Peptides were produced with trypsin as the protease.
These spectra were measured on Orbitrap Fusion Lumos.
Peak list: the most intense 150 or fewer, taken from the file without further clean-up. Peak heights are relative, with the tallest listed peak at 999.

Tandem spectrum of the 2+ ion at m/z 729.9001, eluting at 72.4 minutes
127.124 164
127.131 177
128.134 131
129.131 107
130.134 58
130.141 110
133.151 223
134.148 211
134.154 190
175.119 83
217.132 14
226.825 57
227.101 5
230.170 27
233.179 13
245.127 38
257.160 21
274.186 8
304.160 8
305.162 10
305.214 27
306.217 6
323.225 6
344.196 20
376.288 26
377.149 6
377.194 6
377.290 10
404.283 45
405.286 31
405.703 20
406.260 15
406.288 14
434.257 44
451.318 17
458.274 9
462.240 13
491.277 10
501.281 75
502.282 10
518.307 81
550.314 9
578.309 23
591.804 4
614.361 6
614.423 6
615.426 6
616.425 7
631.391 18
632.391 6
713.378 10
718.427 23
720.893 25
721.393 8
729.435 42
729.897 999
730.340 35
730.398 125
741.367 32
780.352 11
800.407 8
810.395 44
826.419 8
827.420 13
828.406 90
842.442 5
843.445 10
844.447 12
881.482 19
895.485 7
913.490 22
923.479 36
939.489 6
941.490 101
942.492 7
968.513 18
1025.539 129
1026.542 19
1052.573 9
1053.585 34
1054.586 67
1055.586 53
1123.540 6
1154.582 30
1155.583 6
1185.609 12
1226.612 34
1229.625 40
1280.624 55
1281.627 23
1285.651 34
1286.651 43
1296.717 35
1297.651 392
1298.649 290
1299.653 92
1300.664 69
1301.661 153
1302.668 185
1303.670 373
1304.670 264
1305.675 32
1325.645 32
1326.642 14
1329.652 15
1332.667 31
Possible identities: {"(+304.21)-EGSYSLPFVR": 0.99}
Theoretical neutral mass: 1457.7839 Da
Precursor mass error: +1.2 ppm
Bonds covered: 8 of 9
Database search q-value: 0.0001
Stretches of unproven order: P7-F8
Annotation: 175.119 (y1); 274.186 (y2); 518.307 (y4); 631.391 (y5); 718.427 (y6); 881.482 (y7); 968.513 (y8); 1025.539 (y9); 434.257 (b1); 491.277 (b2); 578.309 (b3); 741.367 (b4); 828.406 (b5); 941.490 (b6); 1185.609 (b8); 257.160 (y2-NH3); 501.281 (y4-NH3); 614.361 (y5-NH3); 810.395 (b5-H2O); 923.479 (b6-H2O); 406.260 (a1); 550.314 (a3); 713.378 (a4); 800.407 (a5); 913.490 (a6); 720.893 (parent-H2O²⁺); 729.897 (parent²⁺); 344.196 (int. PFV); 305.214 (cleaved tag); 127.124 (tag reporter); 127.131 (tag reporter); 128.134 (tag reporter); 129.131 (tag reporter); 130.134 (tag reporter); 130.141 (tag reporter); 133.151 (tag reporter); 134.148 (tag reporter); 134.154 (tag reporter); 306.217 (cleaved tag 13C); 502.282 (y4-NH3 13C); 632.391 (y5 13C); 721.393 (parent-H2O²⁺ 13C); 730.398 (parent²⁺ 13C); 942.492 (b6 13C); 1026.542 (y9 13C)